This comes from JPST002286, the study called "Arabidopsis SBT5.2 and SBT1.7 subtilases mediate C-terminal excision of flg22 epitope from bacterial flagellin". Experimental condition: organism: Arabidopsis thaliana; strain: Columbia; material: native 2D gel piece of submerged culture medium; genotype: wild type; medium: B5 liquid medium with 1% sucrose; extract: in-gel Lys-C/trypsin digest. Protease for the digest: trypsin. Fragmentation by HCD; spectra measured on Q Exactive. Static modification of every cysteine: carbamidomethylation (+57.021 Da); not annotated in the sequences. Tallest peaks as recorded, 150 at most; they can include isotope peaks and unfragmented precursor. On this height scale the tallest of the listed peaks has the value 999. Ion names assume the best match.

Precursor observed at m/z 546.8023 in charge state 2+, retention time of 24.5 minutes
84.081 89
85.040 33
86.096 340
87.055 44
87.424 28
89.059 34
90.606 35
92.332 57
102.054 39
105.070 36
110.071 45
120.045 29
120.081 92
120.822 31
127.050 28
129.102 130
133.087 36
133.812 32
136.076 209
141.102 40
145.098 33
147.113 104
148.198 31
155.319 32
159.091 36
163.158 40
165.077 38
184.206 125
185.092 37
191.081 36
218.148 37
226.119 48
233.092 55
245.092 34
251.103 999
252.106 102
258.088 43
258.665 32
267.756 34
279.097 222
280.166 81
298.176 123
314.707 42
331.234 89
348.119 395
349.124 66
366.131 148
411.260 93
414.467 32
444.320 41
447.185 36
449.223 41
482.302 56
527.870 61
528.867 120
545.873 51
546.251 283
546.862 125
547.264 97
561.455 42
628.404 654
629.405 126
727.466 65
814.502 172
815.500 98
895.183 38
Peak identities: 147.113 (y1 +K) | 218.148 (y2 +A) | 331.234 (y3 +L) | 444.320 (y4 +I) | 628.404 (y6 +PS) | 314.707 (y6^2) | 727.466 (y7 +V) | 814.502 (y8 +S) | 279.097 (b2 +DY) | 366.131 (b3 +S) | 129.102 (y1-H2O) | 348.119 (b3-H2O) | 447.185 (b4-H2O) | 251.103 (a2) | 185.092 (internal PS) | 280.166 (internal PSI-H2O) | 298.176 (internal PSI) | 411.260 (internal PSIL) | 84.081 (imm. K-NH3) | 86.096 (imm. L/I) | 136.076 (imm. Y) | 252.106 (a2+i) | 349.124 (b3-H2O+i) | 629.405 (y6+i) | 815.500 (y8+i)
Sequence: DYSVPSILAK, 0.99
Modifications: none
Formula: C50H81N11O16
Theoretical neutral mass: 1091.5863 Da
Precursor mass error: +3.4 ppm
Matched intensity: 67%
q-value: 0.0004
Order not shown by the fragments: D1-Y2, P5-S6